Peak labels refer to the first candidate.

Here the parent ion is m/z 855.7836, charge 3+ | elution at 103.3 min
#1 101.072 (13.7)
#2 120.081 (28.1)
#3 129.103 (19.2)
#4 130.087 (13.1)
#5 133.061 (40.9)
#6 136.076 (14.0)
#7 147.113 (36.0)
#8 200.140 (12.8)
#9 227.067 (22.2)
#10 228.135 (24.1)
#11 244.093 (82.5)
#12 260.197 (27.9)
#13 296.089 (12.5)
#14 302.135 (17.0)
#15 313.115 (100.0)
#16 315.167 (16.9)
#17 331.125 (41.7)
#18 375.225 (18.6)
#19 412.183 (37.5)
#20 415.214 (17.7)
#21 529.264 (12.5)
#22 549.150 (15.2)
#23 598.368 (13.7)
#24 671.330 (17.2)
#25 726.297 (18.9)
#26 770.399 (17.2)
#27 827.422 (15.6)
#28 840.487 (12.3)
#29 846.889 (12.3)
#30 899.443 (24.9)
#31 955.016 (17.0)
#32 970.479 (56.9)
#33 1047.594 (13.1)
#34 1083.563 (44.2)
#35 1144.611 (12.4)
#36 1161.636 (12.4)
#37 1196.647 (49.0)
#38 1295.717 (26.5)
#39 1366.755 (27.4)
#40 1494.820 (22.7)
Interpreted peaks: 101.072 is imm(Q); 129.103 is y1-H2O+; 130.087 is y1-NH3+; 147.113 is y1+; 200.140 is int VQ-CO; 227.067 is b2-NH3+; 228.135 is int VQ; 244.093 is b2+; 302.135 is int TEA; 313.115 is b3-H2O+; 315.167 is int QSV; 331.125 is b3+; 412.183 is b4-H2O+; 415.214 is y3+; 671.330 is y5+; 770.399 is y6+; 899.443 is y7+; 955.016 is y17++; 970.479 is y8+; 1083.563 is y9+; 1161.636 is y21++; 1196.647 is y10+; 1295.717 is y11+; 1366.755 is y12+; 1494.820 is y13+
Proposed peptide: DQSVQVTEAIQAVLLAEVQQHMK
How sure: confident
PTMs: none
Chemical formula: C110H185N31O37S
Calculated monoisotopic mass: 2564.3268 Da
Error: +0.8 ppm
Share of listed intensity explained: 74%
Bonds covered: 14 of 22
Source protein: WD repeat-containing protein 72 (WDR72, Q3MJ13)
Protein positions: 980-1002

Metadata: The sample derives from Homo sapiens. The sample: material: kidney tissue; method: LC-MS/MS, Q Exactive HF. Digestion was done with trypsin. Fragmentation mode: HCD.